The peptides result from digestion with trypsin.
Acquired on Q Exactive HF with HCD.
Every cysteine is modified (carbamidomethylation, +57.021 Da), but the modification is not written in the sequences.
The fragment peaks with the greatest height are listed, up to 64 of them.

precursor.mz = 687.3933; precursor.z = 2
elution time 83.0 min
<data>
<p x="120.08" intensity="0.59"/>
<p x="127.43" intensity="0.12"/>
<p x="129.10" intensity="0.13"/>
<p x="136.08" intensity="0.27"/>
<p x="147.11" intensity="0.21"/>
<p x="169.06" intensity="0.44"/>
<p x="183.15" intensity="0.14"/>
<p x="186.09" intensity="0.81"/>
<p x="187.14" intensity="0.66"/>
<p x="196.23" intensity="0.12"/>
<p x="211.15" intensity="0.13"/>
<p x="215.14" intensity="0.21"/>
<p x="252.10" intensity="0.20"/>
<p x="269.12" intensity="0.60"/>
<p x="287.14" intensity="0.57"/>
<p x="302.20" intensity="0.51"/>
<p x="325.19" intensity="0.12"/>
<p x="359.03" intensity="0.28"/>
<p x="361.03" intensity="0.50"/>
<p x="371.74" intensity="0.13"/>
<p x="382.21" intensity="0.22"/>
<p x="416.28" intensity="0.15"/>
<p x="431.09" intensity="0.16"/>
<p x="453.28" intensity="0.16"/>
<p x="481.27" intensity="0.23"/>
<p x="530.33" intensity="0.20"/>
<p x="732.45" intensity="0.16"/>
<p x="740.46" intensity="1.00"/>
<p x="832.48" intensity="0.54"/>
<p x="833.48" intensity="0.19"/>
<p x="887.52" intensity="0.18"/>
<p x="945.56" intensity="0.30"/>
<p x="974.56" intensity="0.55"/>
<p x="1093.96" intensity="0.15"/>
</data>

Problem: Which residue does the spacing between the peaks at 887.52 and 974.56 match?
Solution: Gap 87.04: serine (S), residue mass 87.03.

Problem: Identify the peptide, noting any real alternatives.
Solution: GQTISFPLNGVIK (99%)

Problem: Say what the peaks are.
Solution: 147.11 y(1), 416.28 y(4), 530.33 y(5), 740.46 y(7), 887.52 y(8), 974.56 y(9), 186.09 b(2), 287.14 b(3), 129.10 y(1)-H2O, 169.06 b(2)-NH3, 269.12 b(3)-H2O, 382.21 b(4)-H2O, 325.19 PLN internal, 481.27 PLNGV internal, 120.08 imm(F)

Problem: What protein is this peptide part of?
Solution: peptidylprolyl isomerase (PTTT1_LOCUS11318, A0A8J9S2L4), residues 50 to 62.

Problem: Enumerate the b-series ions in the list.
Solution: b2 and b3.